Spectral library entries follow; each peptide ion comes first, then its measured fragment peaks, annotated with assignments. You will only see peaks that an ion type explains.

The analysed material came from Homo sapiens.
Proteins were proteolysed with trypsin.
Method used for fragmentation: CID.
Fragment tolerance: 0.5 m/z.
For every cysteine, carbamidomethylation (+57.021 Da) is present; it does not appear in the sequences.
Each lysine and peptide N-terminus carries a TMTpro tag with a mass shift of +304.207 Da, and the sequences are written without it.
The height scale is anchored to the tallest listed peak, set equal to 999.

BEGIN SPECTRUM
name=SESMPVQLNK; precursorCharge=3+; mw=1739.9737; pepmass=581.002
(339.8,102) <y3²⁺>
(403.8,222) <y4²⁺>
(418.8,241) <b5²⁺>
(451.4,545) <y1>
(452.4,82) <y1+i>
(468.4,355) <b6²⁺>
(493.4,275) <a2>
(502.0,682) <y6²⁺>
(523.5,72) <b7-H2O²⁺>
(532.5,504) <b7²⁺>
(548.4,161) <y2-NH3>
(565.4,991) <y2>
(566.4,155) <y2+i>
(575.0,128) <precursor-H2O³⁺>
(589.1,481) <b8²⁺>
(645.9,177) <b9²⁺>
(661.5,120) <y3-NH3>
(678.6,278) <y3>
(721.5,172) <b4-H2O>
(739.5,999) <b4>
(740.4,195) <b4+i>
(806.6,76) <y4>
(935.5,240) <b6>
(936.5,103) <b6+i>
(1063.7,108) <b7>
END SPECTRUM
Certainty: 99%